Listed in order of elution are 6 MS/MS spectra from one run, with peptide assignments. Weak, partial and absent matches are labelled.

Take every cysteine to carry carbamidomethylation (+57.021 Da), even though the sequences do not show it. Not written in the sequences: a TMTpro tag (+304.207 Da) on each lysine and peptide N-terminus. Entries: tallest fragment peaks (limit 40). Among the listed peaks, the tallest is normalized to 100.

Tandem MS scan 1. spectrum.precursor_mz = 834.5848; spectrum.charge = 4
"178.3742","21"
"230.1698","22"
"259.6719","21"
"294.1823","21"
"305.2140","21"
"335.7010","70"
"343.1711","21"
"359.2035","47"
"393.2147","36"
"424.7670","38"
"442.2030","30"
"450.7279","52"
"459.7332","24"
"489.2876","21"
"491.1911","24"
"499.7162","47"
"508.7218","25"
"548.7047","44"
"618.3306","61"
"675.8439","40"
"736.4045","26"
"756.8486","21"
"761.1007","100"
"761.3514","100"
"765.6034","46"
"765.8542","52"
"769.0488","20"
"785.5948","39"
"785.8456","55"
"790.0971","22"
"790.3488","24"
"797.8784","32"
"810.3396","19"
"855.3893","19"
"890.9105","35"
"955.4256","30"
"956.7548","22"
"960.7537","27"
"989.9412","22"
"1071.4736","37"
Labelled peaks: 359.2035 = y3 +PSR; 424.7670 = y5(2+) +GK; 489.2876 = y6(2+) +E; 618.3306 = y8(2+) +EE; 675.8439 = y9(2+) +D; 797.8784 = y11(2+) +ED; 855.3893 = y12(2+) +D; 890.9105 = y13(2+) +A; 955.4256 = y14(2+) +E; 259.6719 = b2(2+) +GR; 343.1711 = b3(2+) +S(ph); 491.1911 = b5(2+) +T(ph)D; 548.7047 = b6(2+) +D; 989.9412 = y15-98(2+); 1071.4736 = y16-98(2+); 294.1823 = b3-98(2+); 442.2030 = b5-98(2+); 499.7162 = b6-98(2+); 305.2140 = intact tag
Proposed peptide: GRS(ph)T(ph)DDYS(ph)EADEDDEEEGKPSR
Confidence in the match: 90%
Not ruled out: GRS(ph)T(ph)DDY(ph)SEADEDDEEEGKPSR (confidence 5%)
Same sequence; the site is what is uncertain.
Modifications: phosphorylation on S3, phosphorylation on T4 and phosphorylation on S8; Error: +0.4 ppm; Share of listed intensity explained: 43%; From protein: Remodeling and spacing factor 1 (Rsf1, E9PWW9); Location: 1279-1300

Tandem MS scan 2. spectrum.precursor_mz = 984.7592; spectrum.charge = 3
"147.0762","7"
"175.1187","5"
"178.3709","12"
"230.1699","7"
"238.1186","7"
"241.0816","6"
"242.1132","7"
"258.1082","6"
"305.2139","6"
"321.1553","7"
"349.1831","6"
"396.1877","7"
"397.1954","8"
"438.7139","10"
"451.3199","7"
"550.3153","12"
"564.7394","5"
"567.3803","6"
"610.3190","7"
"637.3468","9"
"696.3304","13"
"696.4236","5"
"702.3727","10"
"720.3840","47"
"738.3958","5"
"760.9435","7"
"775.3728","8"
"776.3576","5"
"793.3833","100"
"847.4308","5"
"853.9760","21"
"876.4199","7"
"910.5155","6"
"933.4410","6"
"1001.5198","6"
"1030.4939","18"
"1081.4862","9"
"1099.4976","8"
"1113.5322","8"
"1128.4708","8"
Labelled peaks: 175.1187 = y1 +R; 349.1831 = y3 +SS; 696.3304 = y6 +PSY; 793.3833 = y7 +P; 397.1954 = y7(2+); 1128.4708 = y10 +PGT(ph); 564.7394 = y10(2+); 550.3153 = b3 +SGT; 637.3468 = b4 +S; 738.3958 = b5 +T; 775.3728 = y7-18; 776.3576 = y7-17; 876.4199 = y8-98; 438.7139 = y8-98(2+); 933.4410 = y9-98; 1030.4939 = y10-98; 720.3840 = b5-18; 1099.4976 = b8-98; 242.1132 = PGS internal; 305.2139 = intact tag
Proposed peptide: SGTSTPT(ph)T(ph)PGSTAITPGT(ph)PPSYSSR
Confidence in the match: 25%
Not ruled out: SGTSTPTT(ph)PGSTAIT(ph)PGT(ph)PPSYSSR (confidence 25%); SGTST(ph)PTT(ph)PGSTAITPGT(ph)PPSYSSR (confidence 10%); SGTSTPT(ph)TPGSTAIT(ph)PGT(ph)PPSYSSR (confidence 10%)
Same sequence; the site is what is uncertain.

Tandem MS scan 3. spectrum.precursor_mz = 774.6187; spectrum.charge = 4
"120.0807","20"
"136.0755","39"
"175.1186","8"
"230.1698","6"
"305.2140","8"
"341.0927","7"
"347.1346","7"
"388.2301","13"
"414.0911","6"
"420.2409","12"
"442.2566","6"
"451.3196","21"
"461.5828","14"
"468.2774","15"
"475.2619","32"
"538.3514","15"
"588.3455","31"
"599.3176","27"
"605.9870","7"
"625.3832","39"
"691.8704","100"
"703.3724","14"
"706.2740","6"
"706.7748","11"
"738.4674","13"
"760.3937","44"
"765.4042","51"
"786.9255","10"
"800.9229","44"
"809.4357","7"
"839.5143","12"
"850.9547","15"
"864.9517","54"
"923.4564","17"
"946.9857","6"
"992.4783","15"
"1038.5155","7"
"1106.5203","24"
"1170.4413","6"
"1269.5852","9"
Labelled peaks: 175.1186 = y1 +R; 388.2301 = y4 +GGV; 475.2619 = y5 +S; 588.3455 = y6 +I; 703.3724 = y7 +D; 760.3937 = y8 +G; 923.4564 = y9 +Y; 420.2409 = b1 +N(deam); 442.2566 = b5(2+); 691.8704 = b10(2+); 461.5828 = b10(3+); 765.4042 = b11(2+) +F; 800.9229 = b12(2+) +A; 864.9517 = b13(2+) +Q; 992.4783 = y10-18; 1106.5203 = y11-18; 120.0807 = Imm-F; 136.0755 = Imm-Y; 305.2140 = intact tag
Proposed peptide: N(deam)GLHRPVSTDFAQY(ph)NSYGDISGGVR
Confidence in the match: 90%
Modifications: deamidation on N1 and phosphorylation on Y14; Error: -0.4 ppm; Share of listed intensity explained: 68%; From protein: Actin-binding LIM protein 1 (Ablim1, Q8K4G5); Location: 745-769

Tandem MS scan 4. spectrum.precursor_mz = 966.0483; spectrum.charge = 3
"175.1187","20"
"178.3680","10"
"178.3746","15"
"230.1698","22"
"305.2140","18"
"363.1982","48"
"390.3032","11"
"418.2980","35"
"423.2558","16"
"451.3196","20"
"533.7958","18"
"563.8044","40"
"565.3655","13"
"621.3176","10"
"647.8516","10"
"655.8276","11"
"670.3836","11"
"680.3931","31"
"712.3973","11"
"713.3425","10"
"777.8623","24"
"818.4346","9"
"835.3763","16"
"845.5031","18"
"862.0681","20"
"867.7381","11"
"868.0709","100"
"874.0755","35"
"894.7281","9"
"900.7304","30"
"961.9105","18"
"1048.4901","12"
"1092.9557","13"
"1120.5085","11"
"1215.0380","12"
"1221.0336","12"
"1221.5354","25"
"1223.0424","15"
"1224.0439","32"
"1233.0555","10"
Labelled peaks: 175.1187 = y1 +R; 363.1982 = y3 +ST; 563.8044 = y7(2+); 621.3176 = y8(2+) +D; 418.2980 = b1 +L; 565.3655 = b2 +F; 680.3931 = b3 +D; 655.8276 = y9-98(2+); 713.3425 = y10-98(2+); 777.8623 = y11-98(2+); 835.3763 = y12-98(2+); 390.3032 = a1; 305.2140 = intact tag
Proposed peptide: LFDS(ph)S(ph)DDEDS(ph)DSKEDSTR
Confidence in the match: 95%
Modifications: phosphorylation on S4, phosphorylation on S5 and phosphorylation on S10; Error: -1.4 ppm; Share of listed intensity explained: 36%; From protein: Nucleolar protein 8 (Nol8, Q3UHX0); Location: 816-833

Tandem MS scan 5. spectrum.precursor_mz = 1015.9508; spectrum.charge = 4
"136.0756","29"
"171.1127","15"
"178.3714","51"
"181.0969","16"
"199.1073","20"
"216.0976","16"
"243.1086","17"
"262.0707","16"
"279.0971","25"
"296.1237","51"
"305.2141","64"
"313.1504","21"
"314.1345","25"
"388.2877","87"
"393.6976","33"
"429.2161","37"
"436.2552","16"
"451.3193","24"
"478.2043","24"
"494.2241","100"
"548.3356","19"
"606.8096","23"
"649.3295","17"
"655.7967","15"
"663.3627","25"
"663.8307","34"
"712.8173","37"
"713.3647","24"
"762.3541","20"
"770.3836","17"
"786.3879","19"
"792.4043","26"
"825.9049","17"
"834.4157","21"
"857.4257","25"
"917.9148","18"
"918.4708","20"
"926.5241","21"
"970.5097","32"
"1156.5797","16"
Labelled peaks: 296.1237 = y2 +NY; 494.2241 = y4 +PT; 926.5241 = y5 +K; 1156.5797 = y7 +DD; 436.2552 = b1 +M; 478.2043 = b6(2+); 655.7967 = b9(2+) +INQ; 712.8173 = b10(2+) +N; 762.3541 = b11(2+) +V; 279.0971 = y2-17; 649.3295 = b4-98; 786.3879 = b5-98; 393.6976 = b5-98(2+); 857.4257 = b6-98; 429.2161 = b6-98(2+); 970.5097 = b7-98; 606.8096 = b9-98(2+); 663.8307 = b10-98(2+); 713.3647 = b11-98(2+); 770.3836 = b12-98(2+); 834.4157 = b13-98(2+); 917.9148 = b14-18(2+); 171.1127 = PT-28 internal; 181.0969 = PT-18 internal; 199.1073 = PT internal; 216.0976 = QS internal; 243.1086 = NQ internal; 313.1504 = PTN internal; 548.3356 = DK internal; 663.3627 = DDK internal; 792.4043 = EDDK internal; 136.0756 = Imm-Y; 305.2141 = intact tag
Proposed peptide: MGS(ph)SHAINQNVNQSLCQEDDYEDDKPTNY
Confidence in the match: 65%
Not ruled out: MGSS(ph)HAINQNVNQSLCQEDDYEDDKPTNY (confidence 35%)
Same sequence; the site is what is uncertain.
From protein: Adenomatous polyposis coli protein (Apc, Q61315); Location: 1113-1141

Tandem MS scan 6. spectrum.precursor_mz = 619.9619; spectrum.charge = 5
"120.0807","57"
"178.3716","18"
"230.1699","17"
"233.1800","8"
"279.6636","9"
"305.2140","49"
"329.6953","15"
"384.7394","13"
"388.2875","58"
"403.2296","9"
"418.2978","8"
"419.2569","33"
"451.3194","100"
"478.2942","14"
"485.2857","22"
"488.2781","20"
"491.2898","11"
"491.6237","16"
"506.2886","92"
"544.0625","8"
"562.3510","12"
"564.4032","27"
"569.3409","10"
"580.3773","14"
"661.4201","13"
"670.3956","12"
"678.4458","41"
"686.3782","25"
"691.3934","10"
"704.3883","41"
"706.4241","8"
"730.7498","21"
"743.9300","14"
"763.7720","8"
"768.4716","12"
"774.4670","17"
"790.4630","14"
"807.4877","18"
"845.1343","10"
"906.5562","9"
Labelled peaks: 451.3194 = y1 +K; 564.4032 = y2 +L; 678.4458 = y3 +N; 807.4877 = y4 +E; 906.5562 = y5 +V; 419.2569 = b1 +N; 506.2886 = b2 +S; 704.3883 = b4 +PT; 730.7498 = b11(3+); 763.7720 = b12(3+) +V; 661.4201 = y3-17; 790.4630 = y4-17; 488.2781 = b2-18; 686.3782 = b4-18; 478.2942 = a2; 562.3510 = EK internal; 580.3773 = FK internal; 691.3934 = EEK internal; 120.0807 = Imm-F; 305.2140 = intact tag
Proposed peptide: NSPTFKS(-h2o)FEEKVENLK
Confidence in the match: 55%
Not ruled out: NSPT(-h2o)FKSFEEKVENLK (confidence 10%); NSPTFKSFE(-h2o)EKVENLK (confidence 10%); NSPTFKSFEE(-h2o)KVENLK (confidence 10%)
Same sequence; the site is what is uncertain.
From protein: Tumor protein D52 (Tpd52, Q62393); Location: 169-184

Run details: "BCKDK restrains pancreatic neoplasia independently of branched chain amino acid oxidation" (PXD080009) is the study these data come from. Biological source: Mus musculus. Pancreas ground under liquid nitrogen, lysed with SDC, S-trap tryptic digestion, TMTpro 16-plex labelling, Fe-NTA phosphopeptide enrichment, nanoLC Orbitrap Fusion Lumos with FAIMS, DDA hrMS2. Conditions of this sample: material: pancreas tissue; extract: phosphopeptide enrichment (Fe-NTA). The peptides come from proteins digested with trypsin. Instrument: Orbitrap Fusion Lumos (fragmentation by HCD).